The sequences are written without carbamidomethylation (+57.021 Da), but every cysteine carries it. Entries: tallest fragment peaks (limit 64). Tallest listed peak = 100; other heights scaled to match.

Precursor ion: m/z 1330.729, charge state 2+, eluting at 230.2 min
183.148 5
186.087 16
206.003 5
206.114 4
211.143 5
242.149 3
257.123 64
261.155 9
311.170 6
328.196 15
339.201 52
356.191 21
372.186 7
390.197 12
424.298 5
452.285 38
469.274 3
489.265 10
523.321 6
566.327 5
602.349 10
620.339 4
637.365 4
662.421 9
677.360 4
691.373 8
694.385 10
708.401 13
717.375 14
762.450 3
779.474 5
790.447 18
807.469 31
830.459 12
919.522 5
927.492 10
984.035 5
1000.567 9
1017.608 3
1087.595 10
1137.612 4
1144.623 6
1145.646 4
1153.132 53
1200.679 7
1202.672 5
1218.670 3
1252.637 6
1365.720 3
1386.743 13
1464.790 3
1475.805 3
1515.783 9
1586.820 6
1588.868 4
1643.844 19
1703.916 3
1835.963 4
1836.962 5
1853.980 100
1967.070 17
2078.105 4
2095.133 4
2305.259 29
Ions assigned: 183.148 = PI-CO internal, 186.087 = b2, 211.143 = PI internal, 242.149 = IQ internal, 257.123 = b3, 261.155 = y2, 328.196 = a4, 339.201 = PIQ internal, 356.191 = b4, 372.186 = y3-H2O, 390.197 = y3, 452.285 = PIQL internal, 489.265 = y4, 566.327 = b6, 602.349 = y5, 662.421 = PIQLPI internal, 677.360 = b7-NH3, 694.385 = b7, 717.375 = y6, 779.474 = a8, 790.447 = b8-NH3, 807.469 = b8, 830.459 = y7, 927.492 = y18(2+), 984.035 = y19(2+), 1000.567 = y9, 1017.608 = b10, 1087.595 = y10, 1144.623 = y22-NH3(2+), 1153.132 = y22(2+), 1200.679 = y11, 1202.672 = y23(2+), 1386.743 = y13, 1515.783 = y14, 1586.820 = y15, 1643.844 = y16, 1835.963 = y18-H2O, 1836.962 = y18-NH3, 1853.980 = y18, 1967.070 = y19, 2078.105 = y20-NH3, 2095.133 = y20, 2305.259 = y22
Peptide candidates: {"ANAVPIQLPIGAEGELSGIIDLVENK": "99%"}
PTMs: none | Theoretical neutral mass: 2659.4432 Da | Explained intensity: 88% | Backbone bonds with an ion: 19 of 25 | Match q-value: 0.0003 | Precursor neutral mass: 2659.443 Da | Stretches of unproven order: A1-N2, P5-I6, P9-I10, G14-E15, G18-I19, N25-K26

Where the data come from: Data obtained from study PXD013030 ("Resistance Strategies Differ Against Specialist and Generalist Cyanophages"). Conditions of this sample: organism: Synechococcus; treatment: cyanophage infection. Protease used: trypsin. The spectra come from Q Exactive, and fragmentation was by HCD.